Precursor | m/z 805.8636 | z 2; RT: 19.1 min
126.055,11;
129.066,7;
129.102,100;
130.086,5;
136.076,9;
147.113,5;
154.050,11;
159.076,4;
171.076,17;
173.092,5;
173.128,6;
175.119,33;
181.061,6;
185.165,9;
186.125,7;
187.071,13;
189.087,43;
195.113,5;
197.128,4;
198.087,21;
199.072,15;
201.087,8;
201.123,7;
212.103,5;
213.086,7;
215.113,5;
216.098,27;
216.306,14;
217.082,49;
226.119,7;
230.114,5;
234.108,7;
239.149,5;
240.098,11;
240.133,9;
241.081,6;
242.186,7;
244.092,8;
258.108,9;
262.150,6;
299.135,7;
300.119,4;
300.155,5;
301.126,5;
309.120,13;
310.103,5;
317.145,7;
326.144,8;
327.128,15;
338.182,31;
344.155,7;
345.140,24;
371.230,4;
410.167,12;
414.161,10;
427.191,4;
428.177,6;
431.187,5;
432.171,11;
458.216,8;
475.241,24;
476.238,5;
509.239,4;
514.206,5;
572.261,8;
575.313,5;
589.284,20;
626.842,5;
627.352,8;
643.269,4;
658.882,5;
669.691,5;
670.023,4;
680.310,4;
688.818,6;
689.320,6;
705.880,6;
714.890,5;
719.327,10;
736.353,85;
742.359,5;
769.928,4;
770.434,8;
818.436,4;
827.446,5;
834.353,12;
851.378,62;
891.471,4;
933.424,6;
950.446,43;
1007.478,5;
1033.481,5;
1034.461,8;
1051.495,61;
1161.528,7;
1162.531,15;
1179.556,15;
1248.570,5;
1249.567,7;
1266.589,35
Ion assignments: imm. Y (136.076) | internal TV-CO (173.128) | y1 (175.119) | a2 (189.087) | internal QS-H2O (198.087) | b2-H2O (199.072) | internal TV (201.123) | internal QT-H2O (212.103) | internal QS (216.098) | b2 (217.082) | internal QT (230.114) | internal EQ-H2O (240.098) | internal EQ (258.108) | a3 (317.145) | internal QSQ-H2O (326.144) | b3-H2O (327.128) | y2 (338.182) | internal QSQ (344.155) | b3 (345.140) | b4-H2O (414.161) | b4 (432.171) | y3-NH3 (458.216) | y3 (475.241) | internal DFNH (514.206) | y4-NH3 (572.261) | y4 (589.284) | b6-H2O (643.269) | y11-H2O++ (688.818) | y11-H2O++ M+1 (689.320) | y5-NH3 (719.327) | y5 (736.353) | y6-NH3 (834.353) | y6 (851.378) | y7-NH3 (933.424) | y7 (950.446) | y8-H2O (1033.481) | y8-NH3 (1034.461) | y8 (1051.495) | y9-NH3 (1162.531) | y9 (1179.556) | y10-H2O (1248.570) | y10-NH3 (1249.567) | y10 (1266.589)
Call: SEQSQTVDFNHYR
Match confidence: very strong
Error: +0.3 ppm | Bond coverage: 11 of 12 | Protein match: ATP synthase subunit d, mitochondrial (AA0117_g7638, A0A177E2W2) | Location: 48-60 | Residues the ladder does not order: S1-E2

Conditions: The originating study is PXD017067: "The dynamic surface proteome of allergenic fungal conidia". enzyme=trypsin. Mass spectrometer: Q Exactive.